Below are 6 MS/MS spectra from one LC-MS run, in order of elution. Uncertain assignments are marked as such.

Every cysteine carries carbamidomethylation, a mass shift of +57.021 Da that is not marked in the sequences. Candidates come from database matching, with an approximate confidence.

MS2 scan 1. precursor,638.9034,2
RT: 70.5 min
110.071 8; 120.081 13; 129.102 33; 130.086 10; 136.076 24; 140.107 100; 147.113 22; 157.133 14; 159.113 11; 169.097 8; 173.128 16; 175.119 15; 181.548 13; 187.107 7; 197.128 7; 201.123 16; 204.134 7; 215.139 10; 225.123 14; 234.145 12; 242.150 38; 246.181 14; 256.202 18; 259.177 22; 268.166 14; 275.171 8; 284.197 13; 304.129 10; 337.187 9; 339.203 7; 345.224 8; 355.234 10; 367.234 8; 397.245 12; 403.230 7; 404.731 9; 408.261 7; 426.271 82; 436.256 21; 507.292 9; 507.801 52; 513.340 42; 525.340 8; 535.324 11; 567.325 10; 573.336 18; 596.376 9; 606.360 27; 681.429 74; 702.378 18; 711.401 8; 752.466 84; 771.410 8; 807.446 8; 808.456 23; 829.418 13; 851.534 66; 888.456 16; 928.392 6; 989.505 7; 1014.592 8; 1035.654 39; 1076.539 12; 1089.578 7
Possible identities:
  GK[+56.0262]K[+56.0262]VAPAPAVVK [0.90]
Mods: propionylation on K2 and propionylation on K3 | Backbone bonds with an ion: 7 of 11 | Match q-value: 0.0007
What each peak is: 129.102: y1-H2O | 130.086: y1-NH3 | 147.113: y1 | 169.097: internal AP | 225.123: b2-NH3 | 242.150: b2 | 246.181: y2 | 256.202: internal K[+56.0262]V-CO | 268.166: internal VAP | 284.197: internal K[+56.0262]V | 337.187: internal APAP | 339.203: internal VAPA | 355.234: internal K[+56.0262]VA | 367.234: internal PAVV | 408.261: b3-H2O | 426.271: b3 | 436.256: internal PAPAV | 507.801: b10-NH3 2+ | 513.340: y5 | 525.340: b4 | 535.324: internal PAPAVV | 596.376: b5 | 681.429: y7 | 752.466: y8 | 851.534: y9 | 1014.592: b10-NH3 | 1035.654: y10

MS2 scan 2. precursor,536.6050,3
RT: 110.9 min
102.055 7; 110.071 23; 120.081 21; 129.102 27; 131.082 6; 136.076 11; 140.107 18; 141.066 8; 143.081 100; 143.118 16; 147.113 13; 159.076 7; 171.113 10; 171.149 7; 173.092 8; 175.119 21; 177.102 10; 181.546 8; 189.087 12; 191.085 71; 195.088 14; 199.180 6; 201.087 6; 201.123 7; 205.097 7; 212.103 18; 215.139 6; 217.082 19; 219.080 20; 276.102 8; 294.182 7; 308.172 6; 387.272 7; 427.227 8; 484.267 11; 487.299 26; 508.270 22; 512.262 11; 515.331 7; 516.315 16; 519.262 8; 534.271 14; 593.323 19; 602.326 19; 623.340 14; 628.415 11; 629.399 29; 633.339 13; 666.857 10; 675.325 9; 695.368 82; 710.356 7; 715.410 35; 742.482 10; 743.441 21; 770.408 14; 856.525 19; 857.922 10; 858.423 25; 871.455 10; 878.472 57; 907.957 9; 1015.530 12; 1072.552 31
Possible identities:
  SMGFIGHYLDQK[+56.0262]R [0.85]
Mods: propionylation on K12 | Backbone bonds with an ion: 10 of 12 | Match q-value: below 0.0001
What each peak is: 110.071: imm. H | 120.081: imm. F | 136.076: imm. Y | 143.118: internal IG-CO | 171.113: internal IG | 175.119: y1 | 177.102: internal GF-CO | 191.085: a2 | 195.088: internal GH | 205.097: internal GF | 219.080: b2 | 276.102: b3 | 308.172: internal IGH | 487.299: y3 | 508.270: y7 2+ | 593.323: y9 2+ | 602.326: y4 | 666.857: y10 2+ | 695.368: y11 2+ | 715.410: y5 | 878.472: y6 | 1015.530: y7 | 1072.552: y8

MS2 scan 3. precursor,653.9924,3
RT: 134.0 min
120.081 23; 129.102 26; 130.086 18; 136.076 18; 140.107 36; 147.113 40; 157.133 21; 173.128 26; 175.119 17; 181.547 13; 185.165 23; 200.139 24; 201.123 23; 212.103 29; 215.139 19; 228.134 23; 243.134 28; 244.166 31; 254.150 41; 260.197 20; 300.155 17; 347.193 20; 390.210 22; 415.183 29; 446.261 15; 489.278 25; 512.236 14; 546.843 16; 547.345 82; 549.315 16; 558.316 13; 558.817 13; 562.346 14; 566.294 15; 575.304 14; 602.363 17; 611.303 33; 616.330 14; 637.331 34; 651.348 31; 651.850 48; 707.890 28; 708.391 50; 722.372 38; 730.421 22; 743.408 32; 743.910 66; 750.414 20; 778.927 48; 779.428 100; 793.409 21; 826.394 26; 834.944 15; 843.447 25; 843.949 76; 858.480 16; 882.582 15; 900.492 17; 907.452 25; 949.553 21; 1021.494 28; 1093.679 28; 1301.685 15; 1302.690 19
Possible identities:
  K[+56.0262]DDPVTNLNNAFEVAEK [0.90]
Mods: propionylation on K1 | Backbone bonds with an ion: 13 of 16 | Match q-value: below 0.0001
What each peak is: 120.081: imm. F | 129.102: y1-H2O | 130.086: y1-NH3 | 147.113: y1 | 157.133: a1 | 300.155: b2 | 347.193: y3 | 415.183: b3 | 446.261: y4 | 512.236: b4 | 575.304: y5 | 611.303: b5 | 722.372: y6 | 793.409: y7 | 826.394: b7 | 907.452: y8 | 1021.494: y9

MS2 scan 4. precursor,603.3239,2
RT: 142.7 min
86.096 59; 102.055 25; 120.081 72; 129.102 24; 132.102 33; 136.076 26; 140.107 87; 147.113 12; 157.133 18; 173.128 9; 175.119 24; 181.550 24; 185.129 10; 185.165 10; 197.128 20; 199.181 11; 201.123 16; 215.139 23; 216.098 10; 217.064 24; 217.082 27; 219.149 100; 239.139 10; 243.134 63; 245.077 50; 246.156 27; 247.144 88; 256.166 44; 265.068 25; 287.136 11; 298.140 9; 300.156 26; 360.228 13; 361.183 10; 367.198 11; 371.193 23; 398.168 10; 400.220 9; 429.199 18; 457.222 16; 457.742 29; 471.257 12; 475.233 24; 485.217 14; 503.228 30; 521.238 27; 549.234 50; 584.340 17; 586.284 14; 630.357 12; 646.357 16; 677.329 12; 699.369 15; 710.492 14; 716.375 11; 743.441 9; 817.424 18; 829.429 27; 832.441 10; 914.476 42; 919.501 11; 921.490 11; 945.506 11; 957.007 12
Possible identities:
  FVLSQAK[+56.0262]DEL [0.90]
Mods: propionylation on K7 | Backbone bonds with an ion: 5 of 9 | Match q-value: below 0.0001
What each peak is: 86.096: imm. L/I | 102.055: imm. E | 120.081: imm. F | 132.102: y1 | 219.149: a2 | 243.134: y2-H2O | 247.144: b2 | 287.136: internal SQA | 360.228: b3 | 371.193: y6-H2O 2+ | 400.220: internal LSQA | 429.199: internal K[+56.0262]DE | 471.257: internal SQAK[+56.0262] | 646.357: b6 | 945.506: b8

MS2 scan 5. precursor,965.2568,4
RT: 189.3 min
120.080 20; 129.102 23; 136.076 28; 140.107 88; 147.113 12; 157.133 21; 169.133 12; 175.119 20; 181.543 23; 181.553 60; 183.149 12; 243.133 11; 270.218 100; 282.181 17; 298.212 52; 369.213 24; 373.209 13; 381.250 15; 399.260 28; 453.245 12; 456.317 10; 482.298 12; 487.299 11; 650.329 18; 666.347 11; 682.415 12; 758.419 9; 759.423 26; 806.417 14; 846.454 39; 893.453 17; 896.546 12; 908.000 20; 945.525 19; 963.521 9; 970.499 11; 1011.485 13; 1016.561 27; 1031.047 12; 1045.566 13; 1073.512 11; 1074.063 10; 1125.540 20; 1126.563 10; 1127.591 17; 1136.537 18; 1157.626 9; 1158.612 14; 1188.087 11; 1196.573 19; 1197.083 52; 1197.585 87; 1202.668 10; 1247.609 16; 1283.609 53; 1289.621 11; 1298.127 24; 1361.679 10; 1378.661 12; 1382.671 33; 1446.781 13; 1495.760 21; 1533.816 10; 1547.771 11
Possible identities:
  YTPVQQGPVGVNVTYGGDPIPK[+56.0262]SPFSVAVSPSLDLSK selected as M+1 [0.40]
What each peak is: 120.080: imm. F | 129.102: y1-H2O | 136.076: imm. Y | 147.113: y1 | 369.213: internal PK[+56.0262]S | 453.245: internal PVQQ | 482.298: internal IPK[+56.0262]S | 759.423: y7 | 806.417: y23 3+ | 846.454: y8 | 908.000: y17 2+ | 945.525: y9 | 970.499: b9 | 1016.561: y10 | 1127.591: y22 2+ | 1202.668: y12 | 1446.781: y14 | 1533.816: y15

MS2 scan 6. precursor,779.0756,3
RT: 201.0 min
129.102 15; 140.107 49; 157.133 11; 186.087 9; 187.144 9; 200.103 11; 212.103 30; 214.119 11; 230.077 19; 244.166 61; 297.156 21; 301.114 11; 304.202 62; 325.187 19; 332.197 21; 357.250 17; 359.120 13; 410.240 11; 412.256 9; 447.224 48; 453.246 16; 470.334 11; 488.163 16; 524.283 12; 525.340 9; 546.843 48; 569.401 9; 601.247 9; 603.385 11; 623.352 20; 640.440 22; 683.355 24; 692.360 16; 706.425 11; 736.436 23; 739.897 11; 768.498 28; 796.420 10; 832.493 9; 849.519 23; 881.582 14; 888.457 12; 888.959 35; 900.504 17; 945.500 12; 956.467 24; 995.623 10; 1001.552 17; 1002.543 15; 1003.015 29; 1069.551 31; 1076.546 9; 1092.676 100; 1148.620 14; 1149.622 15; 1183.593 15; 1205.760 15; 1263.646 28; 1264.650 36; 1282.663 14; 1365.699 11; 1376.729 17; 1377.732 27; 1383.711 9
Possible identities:
  K[+56.0262]FDLGQDVIDFTGHALALYR [0.40]
What each peak is: 157.133: a1 | 304.202: a2 | 332.197: b2 | 447.224: b3 | 706.425: y6 | 888.457: y16 2+ | 900.504: y8 | 1001.552: y9 | 1148.620: y10 | 1149.622: y10 iso1 | 1263.646: y11 | 1264.650: y11 iso1 | 1376.729: y12 | 1377.732: y12 iso1

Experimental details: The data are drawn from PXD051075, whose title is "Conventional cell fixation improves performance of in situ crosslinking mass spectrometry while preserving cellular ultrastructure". Species in the dataset: Escherichia coli and Homo sapiens. Conditions of this sample: strain: A549; material: cells; treatment: no fixation; dose: 1 mM labeling reagent; time: 30 min labeling; medium: Ham's F-12K with 10% FBS. The digestion used trypsin. Acquisition details: instrument Orbitrap Eclipse, fragmentation HCD.